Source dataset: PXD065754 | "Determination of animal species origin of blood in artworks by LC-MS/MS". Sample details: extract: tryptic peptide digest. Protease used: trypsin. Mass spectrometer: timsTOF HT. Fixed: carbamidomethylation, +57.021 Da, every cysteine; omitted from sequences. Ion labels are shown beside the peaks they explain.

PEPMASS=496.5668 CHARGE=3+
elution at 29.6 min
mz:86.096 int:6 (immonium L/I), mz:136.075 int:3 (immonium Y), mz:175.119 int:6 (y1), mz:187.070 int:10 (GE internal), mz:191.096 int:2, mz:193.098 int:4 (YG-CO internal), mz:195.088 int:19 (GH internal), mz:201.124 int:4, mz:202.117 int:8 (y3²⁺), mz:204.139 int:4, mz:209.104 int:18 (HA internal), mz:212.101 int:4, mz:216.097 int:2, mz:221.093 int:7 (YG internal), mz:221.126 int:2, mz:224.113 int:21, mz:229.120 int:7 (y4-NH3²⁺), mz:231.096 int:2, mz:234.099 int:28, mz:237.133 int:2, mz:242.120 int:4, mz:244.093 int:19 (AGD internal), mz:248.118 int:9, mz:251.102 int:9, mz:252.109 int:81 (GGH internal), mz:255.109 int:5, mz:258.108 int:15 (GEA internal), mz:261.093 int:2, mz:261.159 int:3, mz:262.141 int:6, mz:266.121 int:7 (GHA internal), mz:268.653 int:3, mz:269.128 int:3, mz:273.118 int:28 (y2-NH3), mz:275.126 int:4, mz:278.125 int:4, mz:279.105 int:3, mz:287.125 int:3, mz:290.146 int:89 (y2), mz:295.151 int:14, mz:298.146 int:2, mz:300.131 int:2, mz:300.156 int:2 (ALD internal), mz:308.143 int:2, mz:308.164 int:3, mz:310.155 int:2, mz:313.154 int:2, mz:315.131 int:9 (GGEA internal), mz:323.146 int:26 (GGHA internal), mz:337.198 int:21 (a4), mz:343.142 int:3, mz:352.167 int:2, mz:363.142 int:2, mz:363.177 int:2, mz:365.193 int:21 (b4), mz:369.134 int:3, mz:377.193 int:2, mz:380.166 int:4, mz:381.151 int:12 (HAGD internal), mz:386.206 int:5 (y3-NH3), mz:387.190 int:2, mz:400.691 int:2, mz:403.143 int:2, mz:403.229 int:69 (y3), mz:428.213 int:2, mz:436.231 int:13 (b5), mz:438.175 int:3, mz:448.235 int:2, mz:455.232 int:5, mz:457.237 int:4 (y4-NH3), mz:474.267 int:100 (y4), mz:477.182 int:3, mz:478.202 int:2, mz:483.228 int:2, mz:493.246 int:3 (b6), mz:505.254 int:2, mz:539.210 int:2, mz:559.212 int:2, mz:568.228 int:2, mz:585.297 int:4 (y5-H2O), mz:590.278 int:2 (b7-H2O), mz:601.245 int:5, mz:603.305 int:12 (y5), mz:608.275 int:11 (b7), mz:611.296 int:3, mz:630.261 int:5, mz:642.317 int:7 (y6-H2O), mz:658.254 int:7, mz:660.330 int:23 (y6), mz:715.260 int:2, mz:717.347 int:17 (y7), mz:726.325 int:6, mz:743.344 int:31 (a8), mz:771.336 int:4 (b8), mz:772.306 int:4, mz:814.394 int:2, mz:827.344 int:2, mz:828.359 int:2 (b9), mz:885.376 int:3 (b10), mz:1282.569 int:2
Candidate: IGGHAGDYGGEALDR
Confidence: 99%
Matched intensity: 75% | Bond coverage: 11 of 14 | Neutral mass: 1486.679 Da | Residues whose order the peaks leave open: I1-H4